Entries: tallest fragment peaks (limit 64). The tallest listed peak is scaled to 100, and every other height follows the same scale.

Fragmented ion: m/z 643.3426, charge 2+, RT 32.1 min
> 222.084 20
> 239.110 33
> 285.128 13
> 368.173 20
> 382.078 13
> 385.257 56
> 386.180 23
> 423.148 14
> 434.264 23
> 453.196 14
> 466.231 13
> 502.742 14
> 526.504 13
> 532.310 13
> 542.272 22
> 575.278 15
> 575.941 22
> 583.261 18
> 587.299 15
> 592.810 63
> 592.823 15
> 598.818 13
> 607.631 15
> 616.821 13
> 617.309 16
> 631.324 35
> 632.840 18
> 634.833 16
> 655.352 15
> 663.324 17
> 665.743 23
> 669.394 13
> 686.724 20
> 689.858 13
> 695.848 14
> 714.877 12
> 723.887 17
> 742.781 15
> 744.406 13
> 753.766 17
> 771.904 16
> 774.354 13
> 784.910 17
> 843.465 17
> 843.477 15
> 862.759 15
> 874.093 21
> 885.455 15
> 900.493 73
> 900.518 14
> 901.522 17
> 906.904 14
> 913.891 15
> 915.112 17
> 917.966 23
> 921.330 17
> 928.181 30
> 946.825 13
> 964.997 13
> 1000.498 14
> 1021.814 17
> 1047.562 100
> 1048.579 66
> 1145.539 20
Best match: THFGVLMDLPR (0.99)
Mods: none
Monoisotopic mass: 1284.6649 Da
Mass error: +4.5 ppm
Matched intensity: 36%
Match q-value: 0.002
Protein's organism: Mus musculus
Stretches of unproven order: M7-D8, L9-R11
Ions assigned:
m/z 1047.562: y9
m/z 900.493: y8
m/z 592.810: y10++
m/z 385.257: y3
m/z 631.324: y5
m/z 239.110: b2
m/z 386.180: b3
m/z 542.272: b5
m/z 368.173: b3-H2O
m/z 634.833: precursor-NH3++
m/z 843.477: y7
m/z 655.352: b6
m/z 744.406: y6

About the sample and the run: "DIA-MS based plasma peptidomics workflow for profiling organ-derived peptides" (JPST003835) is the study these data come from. Origin (species): Mus musculus. Experimental condition: material: plasma; extract: endogenous peptide extract. Was there a digestion step? No, the peptides were measured without protease treatment. The mass spectrometer used for acquisition was timsTOF HT.